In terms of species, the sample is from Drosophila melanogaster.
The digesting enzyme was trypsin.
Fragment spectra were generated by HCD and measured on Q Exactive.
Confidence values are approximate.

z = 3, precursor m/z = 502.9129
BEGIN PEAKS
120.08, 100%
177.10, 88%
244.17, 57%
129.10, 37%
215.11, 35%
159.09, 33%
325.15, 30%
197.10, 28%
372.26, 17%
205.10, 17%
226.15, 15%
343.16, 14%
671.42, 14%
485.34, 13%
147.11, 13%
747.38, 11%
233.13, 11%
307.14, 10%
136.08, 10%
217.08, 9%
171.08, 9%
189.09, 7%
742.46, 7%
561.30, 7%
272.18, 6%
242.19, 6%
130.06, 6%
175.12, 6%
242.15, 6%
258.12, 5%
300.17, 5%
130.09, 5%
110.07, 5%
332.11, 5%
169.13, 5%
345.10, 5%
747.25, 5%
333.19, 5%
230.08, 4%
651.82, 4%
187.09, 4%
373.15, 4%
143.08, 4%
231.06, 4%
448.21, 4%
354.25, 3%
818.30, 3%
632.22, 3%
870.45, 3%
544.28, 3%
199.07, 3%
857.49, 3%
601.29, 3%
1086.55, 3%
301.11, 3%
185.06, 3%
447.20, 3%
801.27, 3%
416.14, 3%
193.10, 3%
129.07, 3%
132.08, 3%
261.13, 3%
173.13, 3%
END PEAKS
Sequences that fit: {"GFTDDNDAWLKPK": "99%"}
PTMs: none
Elemental formula: C68H99N17O22
Error: +1.2 ppm
Share of listed intensity explained: 69%
Backbone bonds with an ion: 10 of 12
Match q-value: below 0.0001
Source protein: LD11307p (Dmel\CG8545, A1Z909)
Species: Drosophila melanogaster
Explained peaks:
- Imm-F, 120.08
- a2, 177.10
- y2, 244.17
- y1-H2O, 129.10
- Imm-W, 159.09
- y3, 372.26
- b2, 205.10
- y2-H2O, 226.15
- y5, 671.42
- y4, 485.34
- y1, 147.11
- int. TD, 217.08
- int. TD-CO, 189.09
- y6, 742.46
- int. WL-CO, 272.18
- int. LK, 242.19
- int. AW, 258.12
- int. WL, 300.17
- y1-NH3, 130.09
- int. TDD, 332.11
- int. DDN, 345.10
- b7-H2O, 747.25
- int. DN, 230.08
- y11^2, 651.82
- b2-H2O, 187.09
- int. DAW, 373.15
- int. DD, 231.06
- y3-H2O, 354.25
- b8-H2O, 818.30
- int. TD-H2O, 199.07
- y7, 857.49
- y10^2, 601.29
- y9, 1086.55
- int. NDA, 301.11
- int. DNDA, 416.14